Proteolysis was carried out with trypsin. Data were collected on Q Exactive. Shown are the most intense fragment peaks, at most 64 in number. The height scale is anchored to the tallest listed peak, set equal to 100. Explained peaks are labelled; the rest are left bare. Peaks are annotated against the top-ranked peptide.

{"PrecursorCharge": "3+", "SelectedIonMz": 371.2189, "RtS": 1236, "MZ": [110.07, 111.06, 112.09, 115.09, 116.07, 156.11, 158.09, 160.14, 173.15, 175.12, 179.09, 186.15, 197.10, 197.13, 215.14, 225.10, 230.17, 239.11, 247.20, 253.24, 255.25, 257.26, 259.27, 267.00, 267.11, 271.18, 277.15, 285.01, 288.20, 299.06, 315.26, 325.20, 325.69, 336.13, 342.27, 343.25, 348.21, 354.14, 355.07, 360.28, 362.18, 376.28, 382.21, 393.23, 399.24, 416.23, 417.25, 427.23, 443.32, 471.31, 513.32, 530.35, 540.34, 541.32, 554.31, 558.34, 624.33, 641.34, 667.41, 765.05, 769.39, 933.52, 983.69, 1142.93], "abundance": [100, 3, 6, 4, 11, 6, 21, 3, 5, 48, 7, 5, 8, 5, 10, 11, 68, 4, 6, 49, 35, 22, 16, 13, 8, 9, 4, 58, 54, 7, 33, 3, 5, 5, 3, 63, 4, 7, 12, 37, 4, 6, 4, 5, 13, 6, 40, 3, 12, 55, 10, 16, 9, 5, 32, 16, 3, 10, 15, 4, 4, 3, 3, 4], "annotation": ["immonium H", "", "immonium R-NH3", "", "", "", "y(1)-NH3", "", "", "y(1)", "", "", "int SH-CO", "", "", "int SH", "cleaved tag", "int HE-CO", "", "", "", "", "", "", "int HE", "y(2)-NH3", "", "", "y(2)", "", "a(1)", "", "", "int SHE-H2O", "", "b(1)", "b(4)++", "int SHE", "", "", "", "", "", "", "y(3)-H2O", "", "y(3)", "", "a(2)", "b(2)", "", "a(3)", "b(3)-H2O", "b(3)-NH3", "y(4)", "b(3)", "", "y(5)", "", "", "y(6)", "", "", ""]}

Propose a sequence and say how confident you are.
[TMT6plex]-LQSHELR, probability 0.99